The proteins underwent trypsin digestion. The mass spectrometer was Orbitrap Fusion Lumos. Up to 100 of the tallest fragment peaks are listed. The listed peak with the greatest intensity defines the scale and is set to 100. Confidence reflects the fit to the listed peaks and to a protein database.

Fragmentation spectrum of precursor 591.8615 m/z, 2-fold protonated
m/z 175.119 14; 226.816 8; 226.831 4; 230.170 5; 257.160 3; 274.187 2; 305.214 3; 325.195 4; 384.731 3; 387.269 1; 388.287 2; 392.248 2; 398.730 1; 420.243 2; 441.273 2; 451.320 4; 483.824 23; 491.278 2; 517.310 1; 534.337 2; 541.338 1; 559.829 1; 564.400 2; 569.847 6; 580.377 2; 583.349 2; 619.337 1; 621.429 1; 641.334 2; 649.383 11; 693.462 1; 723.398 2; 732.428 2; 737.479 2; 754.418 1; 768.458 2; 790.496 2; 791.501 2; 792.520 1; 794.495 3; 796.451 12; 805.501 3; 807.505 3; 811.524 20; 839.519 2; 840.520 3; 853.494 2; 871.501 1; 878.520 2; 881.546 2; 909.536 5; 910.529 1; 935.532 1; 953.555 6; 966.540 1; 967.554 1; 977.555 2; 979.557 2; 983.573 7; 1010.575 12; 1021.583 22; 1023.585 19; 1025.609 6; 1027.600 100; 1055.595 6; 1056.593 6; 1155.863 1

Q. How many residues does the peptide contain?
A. Its length is 7 residues.

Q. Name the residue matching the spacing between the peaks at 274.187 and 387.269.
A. They sit 113.082 apart, and that matches leucine or isoleucine (L/I) (residue mass 113.084).

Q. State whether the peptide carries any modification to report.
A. Yes, this peptide carries a TMTpro tag on K3.

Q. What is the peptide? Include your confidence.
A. TDK(tmtpro)FIVR (0.99)

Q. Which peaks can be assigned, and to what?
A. 175.119 = y1; 274.187 = y2; 387.269 = y3; 534.337 = y4; 483.824 = y5^2; 541.338 = y6^2; 649.383 = b3; 796.451 = b4; 398.730 = b4^2; 909.536 = b5; 257.160 = y2-NH3; 517.310 = y4-NH3; 768.458 = a4; 881.546 = a5; 583.349 = prec-NH3^2; 693.462 = int(K(tmtpro)FI); 305.214 = cleaved tag

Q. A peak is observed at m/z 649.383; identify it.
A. The peak at m/z 649.383 is b3: the first 3 residues (TDK), charge 1+.